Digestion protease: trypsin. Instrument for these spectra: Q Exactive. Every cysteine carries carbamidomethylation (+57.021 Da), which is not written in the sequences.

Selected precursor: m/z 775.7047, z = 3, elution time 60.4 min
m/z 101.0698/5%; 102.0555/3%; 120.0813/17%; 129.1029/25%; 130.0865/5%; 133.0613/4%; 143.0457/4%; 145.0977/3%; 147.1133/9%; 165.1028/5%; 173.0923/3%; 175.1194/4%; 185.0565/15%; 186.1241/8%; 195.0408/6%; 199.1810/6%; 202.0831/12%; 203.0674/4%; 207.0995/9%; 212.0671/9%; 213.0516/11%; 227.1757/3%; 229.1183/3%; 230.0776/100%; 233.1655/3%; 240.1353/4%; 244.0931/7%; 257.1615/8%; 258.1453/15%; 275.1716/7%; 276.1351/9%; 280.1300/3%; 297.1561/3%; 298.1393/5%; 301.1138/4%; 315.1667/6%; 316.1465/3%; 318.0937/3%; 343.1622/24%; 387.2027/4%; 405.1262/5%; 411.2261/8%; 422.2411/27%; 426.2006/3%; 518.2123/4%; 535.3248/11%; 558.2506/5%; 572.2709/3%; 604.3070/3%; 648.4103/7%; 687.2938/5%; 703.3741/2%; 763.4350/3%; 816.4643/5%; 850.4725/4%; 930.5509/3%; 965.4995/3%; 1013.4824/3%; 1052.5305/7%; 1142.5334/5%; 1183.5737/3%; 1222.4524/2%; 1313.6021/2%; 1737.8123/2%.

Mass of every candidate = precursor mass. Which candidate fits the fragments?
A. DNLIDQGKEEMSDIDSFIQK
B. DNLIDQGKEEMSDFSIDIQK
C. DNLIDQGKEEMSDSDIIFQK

Select C (DNLIDQGKEEMSDSDIIFQK). Matches (b and y ions) = 11 for A, 10 for B and 14 for C.

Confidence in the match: very strong, 99%
Interpreted peaks:
147.11: y1
275.17: y2
422.24: y3
535.32: y4
648.41: y5
763.44: y6
850.47: y7
965.50: y8
1052.53: y9
1183.57: y10
230.08: b2
343.16: b3
1013.48: b9
1142.53: b10
129.10: y1-H2O
130.09: y1-NH3
257.16: y2-H2O
258.15: y2-NH3
1737.81: y15-NH3
212.07: b2-H2O
213.05: b2-NH3
202.08: a2
315.17: a3
185.06: int. SD-H2O
186.12: int. GK
199.18: int. LI-CO
203.07: int. SD
227.18: int. LI
229.12: int. ID
244.09: int. DQ
276.14: int. FQ
301.11: int. DQG
318.09: int. DSD
405.13: int. SDSD
101.07: Q immonium
102.06: E immonium
120.08: F immonium